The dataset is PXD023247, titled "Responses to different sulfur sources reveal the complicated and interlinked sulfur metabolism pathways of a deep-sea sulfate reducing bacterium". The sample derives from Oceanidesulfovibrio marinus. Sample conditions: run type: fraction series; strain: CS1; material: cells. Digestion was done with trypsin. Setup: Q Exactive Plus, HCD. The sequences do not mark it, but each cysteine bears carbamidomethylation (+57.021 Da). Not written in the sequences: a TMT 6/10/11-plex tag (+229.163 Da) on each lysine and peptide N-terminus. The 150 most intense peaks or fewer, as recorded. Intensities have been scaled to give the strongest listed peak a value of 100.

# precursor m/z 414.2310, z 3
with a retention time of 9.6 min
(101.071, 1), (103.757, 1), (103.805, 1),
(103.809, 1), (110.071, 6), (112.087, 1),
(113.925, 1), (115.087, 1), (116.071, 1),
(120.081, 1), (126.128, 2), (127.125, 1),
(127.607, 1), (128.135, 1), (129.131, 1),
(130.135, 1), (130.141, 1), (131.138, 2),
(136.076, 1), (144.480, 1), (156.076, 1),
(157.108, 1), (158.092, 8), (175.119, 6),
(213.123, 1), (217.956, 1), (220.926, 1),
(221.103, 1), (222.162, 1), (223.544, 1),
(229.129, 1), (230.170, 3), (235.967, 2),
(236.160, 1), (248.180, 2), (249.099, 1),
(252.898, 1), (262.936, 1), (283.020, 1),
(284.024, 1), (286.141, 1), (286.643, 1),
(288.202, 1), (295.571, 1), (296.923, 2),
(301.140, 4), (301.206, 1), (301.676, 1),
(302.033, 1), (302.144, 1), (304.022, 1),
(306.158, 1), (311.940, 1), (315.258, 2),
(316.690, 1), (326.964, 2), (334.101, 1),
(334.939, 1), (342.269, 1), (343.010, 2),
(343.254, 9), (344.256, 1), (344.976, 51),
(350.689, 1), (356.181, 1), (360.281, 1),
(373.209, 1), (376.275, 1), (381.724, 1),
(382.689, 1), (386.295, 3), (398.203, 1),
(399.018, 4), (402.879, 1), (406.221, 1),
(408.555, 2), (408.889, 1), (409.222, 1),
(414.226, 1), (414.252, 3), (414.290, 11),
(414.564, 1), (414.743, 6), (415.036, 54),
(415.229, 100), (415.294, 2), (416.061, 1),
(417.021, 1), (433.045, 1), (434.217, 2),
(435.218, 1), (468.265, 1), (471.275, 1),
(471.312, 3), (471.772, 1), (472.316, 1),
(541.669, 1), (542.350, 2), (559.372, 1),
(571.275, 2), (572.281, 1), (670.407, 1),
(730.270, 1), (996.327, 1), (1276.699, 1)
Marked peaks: 175.119: y1; 306.158: y2; 434.217: y3; 571.275: y4; 286.141: y4++; 343.254: b1; 471.312: b2; 542.350: b3; 670.407: b4; 468.265: b6++; 157.108: y1-H2O; 158.092: y1-NH3; 315.258: a1; 408.555: prec-NH3+++; 101.071: Q immonium; 110.071: H immonium; 112.087: R-NH3 immonium; 230.170: cleaved tag; 126.128: reporter; 127.125: reporter; 128.135: reporter; 129.131: reporter; 130.135: reporter; 130.141: reporter; 131.138: reporter; 286.643: y4++ isotope; 344.256: b1 isotope; 408.889: prec-NH3+++ isotope; 409.222: prec-NH3+++ 2nd isotope; 435.218: y3 isotope; 472.316: b2 isotope; 572.281: y4 isotope
Interpretation: LQAQHQMR (99%)
Theoretical neutral mass: 1239.6709 Da
Precursor error: +0.2 ppm
Explained intensity: 18%
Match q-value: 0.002
Source protein: Polyribonucleotide nucleotidyltransferase (pnp, A0ABX6NLN8)
Species: Oceanidesulfovibrio marinus
Neutral mass: 1239.671 Da